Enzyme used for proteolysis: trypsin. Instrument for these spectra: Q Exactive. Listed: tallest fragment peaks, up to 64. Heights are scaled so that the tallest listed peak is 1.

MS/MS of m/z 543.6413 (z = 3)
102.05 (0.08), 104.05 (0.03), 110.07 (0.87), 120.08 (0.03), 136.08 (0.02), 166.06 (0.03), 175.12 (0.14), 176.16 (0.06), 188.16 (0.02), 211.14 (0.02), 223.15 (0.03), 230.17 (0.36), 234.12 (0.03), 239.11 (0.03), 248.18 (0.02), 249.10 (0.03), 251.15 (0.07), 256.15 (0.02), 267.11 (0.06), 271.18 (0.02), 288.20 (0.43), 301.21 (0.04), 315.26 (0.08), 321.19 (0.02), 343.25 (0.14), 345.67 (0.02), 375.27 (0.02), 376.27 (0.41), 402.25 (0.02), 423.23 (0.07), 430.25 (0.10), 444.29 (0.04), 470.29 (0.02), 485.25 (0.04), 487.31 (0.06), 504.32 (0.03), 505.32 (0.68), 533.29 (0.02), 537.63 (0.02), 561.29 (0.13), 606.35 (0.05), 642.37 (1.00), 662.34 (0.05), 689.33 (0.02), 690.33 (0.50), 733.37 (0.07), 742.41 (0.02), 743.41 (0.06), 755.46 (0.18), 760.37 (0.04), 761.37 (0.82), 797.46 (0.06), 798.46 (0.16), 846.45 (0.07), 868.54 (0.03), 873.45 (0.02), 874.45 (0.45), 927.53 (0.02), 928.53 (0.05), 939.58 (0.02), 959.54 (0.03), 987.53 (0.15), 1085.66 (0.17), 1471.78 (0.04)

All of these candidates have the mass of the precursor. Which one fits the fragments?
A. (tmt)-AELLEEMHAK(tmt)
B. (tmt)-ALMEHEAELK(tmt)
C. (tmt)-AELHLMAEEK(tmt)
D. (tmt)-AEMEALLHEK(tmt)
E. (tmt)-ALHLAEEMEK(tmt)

D, that is, (tmt)-AEMEALLHEK(tmt). Per candidate, the matched b and y ions number 3 for A, 2 for B, 4 for C, 14 for D and 3 for E.

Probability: 99%
Fragment matches:
376.27: y1
505.32: y2
642.37: y3
755.46: y4
868.54: y5
939.58: y6
470.29: y6^2+
301.21: b1
430.25: b2
561.29: b3
690.33: b4
761.37: b5
874.45: b6
987.53: b7
487.31: y2-18
402.25: a2
533.29: a3
662.34: a4
733.37: a5
846.45: a6
959.54: a7
537.63: precursor-18^3+
223.15: internal-LH-28
239.11: internal-HE-28
249.10: internal-HE-18
251.15: internal-LH
267.11: internal-HE
102.05: immonium E
104.05: immonium M
110.07: immonium H
230.17: whole tag